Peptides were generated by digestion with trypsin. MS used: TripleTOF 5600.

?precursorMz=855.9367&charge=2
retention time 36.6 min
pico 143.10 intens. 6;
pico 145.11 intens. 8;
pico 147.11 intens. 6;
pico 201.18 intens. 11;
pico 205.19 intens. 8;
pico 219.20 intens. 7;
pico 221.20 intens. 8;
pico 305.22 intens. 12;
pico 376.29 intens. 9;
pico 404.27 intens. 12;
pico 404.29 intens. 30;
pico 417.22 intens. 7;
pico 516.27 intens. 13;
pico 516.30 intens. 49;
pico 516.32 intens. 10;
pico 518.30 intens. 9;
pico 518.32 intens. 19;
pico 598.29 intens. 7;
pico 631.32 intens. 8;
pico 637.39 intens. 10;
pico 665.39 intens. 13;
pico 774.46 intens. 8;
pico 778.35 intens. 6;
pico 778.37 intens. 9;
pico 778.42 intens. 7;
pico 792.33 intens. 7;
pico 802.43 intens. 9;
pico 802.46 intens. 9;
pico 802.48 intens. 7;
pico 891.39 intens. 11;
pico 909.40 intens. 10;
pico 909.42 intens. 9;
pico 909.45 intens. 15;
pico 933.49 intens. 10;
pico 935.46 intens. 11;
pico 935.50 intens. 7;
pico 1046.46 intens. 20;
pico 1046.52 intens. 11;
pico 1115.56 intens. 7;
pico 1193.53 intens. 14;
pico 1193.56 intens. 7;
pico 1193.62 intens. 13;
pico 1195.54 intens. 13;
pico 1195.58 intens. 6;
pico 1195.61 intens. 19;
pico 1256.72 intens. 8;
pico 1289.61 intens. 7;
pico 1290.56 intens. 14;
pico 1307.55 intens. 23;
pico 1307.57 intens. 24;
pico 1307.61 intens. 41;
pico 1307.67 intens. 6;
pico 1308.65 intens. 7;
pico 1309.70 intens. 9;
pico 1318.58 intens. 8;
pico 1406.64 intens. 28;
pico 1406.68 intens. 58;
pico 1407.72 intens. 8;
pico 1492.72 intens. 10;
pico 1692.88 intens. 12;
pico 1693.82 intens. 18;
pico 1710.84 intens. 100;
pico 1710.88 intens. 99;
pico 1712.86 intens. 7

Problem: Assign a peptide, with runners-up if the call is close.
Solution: [+304.2054]-VNFHMFDVGGQR [confident, 99%]

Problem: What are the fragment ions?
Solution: [(305.22, "tag ion"), (376.29, "a1"), (404.29, "b1"), (417.22, "y4"), (516.30, "y5"), (518.32, "b2"), (598.29, "b7++"), (631.32, "y6"), (637.39, "a3"), (665.39, "b3"), (774.46, "a4"), (778.37, "y7"), (802.46, "b4"), (909.42, "y8"), (933.49, "b5"), (1193.56, "y10"), (1195.58, "b7"), (1290.56, "y11-NH3"), (1307.61, "y11")]

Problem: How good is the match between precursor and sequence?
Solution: Computed m/z 855.9380, giving -1.5 ppm error.

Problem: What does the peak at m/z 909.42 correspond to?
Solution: The peak at m/z 909.42 comes from y8, that is, the last 8 residues (MFDVGGQR), charge 1+.

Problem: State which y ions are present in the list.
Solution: y4, y5, y6, y7, y8, y10 and y11.